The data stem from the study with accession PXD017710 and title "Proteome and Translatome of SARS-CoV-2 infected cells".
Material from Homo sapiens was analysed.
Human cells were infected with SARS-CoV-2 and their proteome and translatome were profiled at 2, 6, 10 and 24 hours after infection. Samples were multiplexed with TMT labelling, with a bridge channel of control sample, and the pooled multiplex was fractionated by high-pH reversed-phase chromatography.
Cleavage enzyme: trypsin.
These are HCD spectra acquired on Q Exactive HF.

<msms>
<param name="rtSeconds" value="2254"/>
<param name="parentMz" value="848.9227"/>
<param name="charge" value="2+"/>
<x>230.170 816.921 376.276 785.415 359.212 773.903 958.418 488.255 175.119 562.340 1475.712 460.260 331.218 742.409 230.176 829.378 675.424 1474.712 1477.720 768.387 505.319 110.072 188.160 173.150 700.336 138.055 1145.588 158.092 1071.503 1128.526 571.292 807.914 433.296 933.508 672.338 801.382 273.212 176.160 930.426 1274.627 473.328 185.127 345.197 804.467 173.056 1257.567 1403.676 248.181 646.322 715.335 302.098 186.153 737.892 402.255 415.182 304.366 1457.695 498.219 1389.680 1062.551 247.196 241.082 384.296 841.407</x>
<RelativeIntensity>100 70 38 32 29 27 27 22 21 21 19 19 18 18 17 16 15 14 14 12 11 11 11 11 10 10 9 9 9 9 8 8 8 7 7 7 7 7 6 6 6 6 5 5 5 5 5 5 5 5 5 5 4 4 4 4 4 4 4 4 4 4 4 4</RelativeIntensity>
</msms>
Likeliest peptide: (tmt)-EEM(ox)EEELGEK(tmt)
Chance of being right: 0.99
Also possible: none in contention
Mods: a TMT 6/10/11-plex tag on the N-terminus, oxidation on M3 and a TMT 6/10/11-plex tag on K10
Chemical formula: C65[13C]8H119N13[15N]2O28S
Monoisotopic mass: 1695.8279 Da
Share of listed intensity explained: 55%
Bond coverage: 9 of 9
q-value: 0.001
Taxon: Homo sapiens
Identified fragments:
230.170,whole tag
816.921,p-CH4SO++
376.276,y1
359.212,b1
958.418,b6-CH4SO
488.255,b2
562.340,y3
460.260,a2
331.218,a1
829.378,b5-CH4SO
675.424,y4
505.319,y2
700.336,b4-CH4SO
1145.588,y8-CH4SO
1071.503,b7-CH4SO
1128.526,b8-CH4SO
571.292,b3-CH4SO
933.508,y6
1274.627,y9-CH4SO
804.467,y5
1257.567,b9-CH4SO
1062.551,y7